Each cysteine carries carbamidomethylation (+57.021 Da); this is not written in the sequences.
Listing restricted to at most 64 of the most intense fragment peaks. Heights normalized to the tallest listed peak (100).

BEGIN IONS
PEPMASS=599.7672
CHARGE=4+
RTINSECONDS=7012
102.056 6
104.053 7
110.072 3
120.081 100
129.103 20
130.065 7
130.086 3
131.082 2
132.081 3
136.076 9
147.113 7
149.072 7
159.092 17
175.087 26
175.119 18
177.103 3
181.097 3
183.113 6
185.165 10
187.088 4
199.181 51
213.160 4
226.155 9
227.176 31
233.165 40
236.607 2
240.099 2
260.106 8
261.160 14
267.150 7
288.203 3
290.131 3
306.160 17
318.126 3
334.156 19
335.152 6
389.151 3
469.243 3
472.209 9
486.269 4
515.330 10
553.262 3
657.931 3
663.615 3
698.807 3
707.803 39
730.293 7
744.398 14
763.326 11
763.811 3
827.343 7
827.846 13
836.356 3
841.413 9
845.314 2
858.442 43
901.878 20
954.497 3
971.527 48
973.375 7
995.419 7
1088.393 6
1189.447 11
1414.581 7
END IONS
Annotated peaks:
- y_1, 175.12
- y_2, 335.15
- y_3, 472.21
- y_3++, 236.61
- y_5, 730.29
- y_6, 845.31
- y_7, 973.38
- y_8, 1088.39
- y_9, 1189.45
- y_11, 1414.58
- y_11++, 707.80
- y_13++, 836.36
- y_14++, 901.88
- y_15+++, 663.62
- b_2, 261.16
- y_2-NH3, 318.13
- y_11-H2O++, 698.81
- y_12-H2O++, 763.33
- y_12-NH3++, 763.81
- y_13-H2O++, 827.34
- y_13-NH3++, 827.85
- a_2, 233.17
- PK internal, 226.16
- MQ internal, 260.11
- FW-CO internal, 306.16
- FW internal, 334.16
- MQE internal, 389.15
- immonium E, 102.06
- immonium M, 104.05
- immonium H, 110.07
- immonium F, 120.08
- immonium W, 159.09
Proposed peptides:
* LFFWMQEPKTDQDEEHCR (prob. 0.99)
Molecular formula: C105H150N28O33S2; Precursor error: +1.5 ppm; Protein match: Proteasomal ubiquitin receptor ADRM1 (ADRM1, Q16186); Location: 105-122; Protein's organism: Homo sapiens; Residues whose order the peaks leave open: L1-F2, Q6-E7, P8-K9

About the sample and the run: Sample source (organism): Homo sapiens. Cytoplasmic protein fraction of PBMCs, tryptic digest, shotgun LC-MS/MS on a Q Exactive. Sample details: material: peripheral blood mononuclear cells; treatment: inflammatory stimulation plus dexamethasone; extract: cytoplasmic proteins. Proteolysis was carried out with trypsin. The method of fragmentation was HCD.